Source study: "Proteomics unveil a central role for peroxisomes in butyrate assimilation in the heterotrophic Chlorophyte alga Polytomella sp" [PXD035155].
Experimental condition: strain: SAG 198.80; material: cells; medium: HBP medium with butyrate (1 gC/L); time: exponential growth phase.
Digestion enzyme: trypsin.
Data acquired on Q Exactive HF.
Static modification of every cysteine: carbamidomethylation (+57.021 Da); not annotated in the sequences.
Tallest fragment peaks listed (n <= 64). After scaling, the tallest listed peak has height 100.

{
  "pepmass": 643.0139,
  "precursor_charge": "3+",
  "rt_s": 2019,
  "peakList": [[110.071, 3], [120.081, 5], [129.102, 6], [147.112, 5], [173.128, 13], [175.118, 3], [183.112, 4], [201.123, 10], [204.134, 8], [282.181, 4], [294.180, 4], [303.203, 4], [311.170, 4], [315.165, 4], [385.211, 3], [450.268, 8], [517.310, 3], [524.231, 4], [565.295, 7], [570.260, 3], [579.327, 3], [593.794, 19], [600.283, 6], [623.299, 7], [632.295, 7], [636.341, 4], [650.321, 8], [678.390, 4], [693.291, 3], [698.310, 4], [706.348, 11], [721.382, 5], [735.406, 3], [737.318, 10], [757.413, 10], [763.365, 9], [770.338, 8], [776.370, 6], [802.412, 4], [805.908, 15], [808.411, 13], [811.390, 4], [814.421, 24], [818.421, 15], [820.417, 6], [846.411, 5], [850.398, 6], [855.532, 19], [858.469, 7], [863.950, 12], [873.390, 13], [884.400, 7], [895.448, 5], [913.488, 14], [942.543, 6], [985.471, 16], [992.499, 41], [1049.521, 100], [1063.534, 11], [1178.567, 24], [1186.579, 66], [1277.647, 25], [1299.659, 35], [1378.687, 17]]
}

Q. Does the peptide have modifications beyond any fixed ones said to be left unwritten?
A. No modification to report.

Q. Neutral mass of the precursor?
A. Multiplying (m/z − 1.00728) by 3 gives a neutral mass of 1926.020 Da.

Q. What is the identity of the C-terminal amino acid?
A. Lysine [K].

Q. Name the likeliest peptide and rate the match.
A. VTVNTILHGPSSGVDFVGK (almost certain, 99%)

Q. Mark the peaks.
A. 147.112 [y1], 204.134 [y2], 303.203 [y3], 450.268 [y4], 565.295 [y5], 721.382 [y7], 808.411 [y8], 895.448 [y9], 992.499 [y10], 1049.521 [y11], 1186.579 [y12], 593.794 [y12(2+)], 1299.659 [y13], 814.421 [y16(2+)], 863.950 [y17(2+)], 201.123 [b2], 129.102 [y1-H2O], 805.908 [y16-NH3(2+)], 183.112 [b2-H2O], 282.181 [b3-H2O], 173.128 [a2], 315.165 [int(TVN)], 110.071 [imm H], 120.081 [imm F]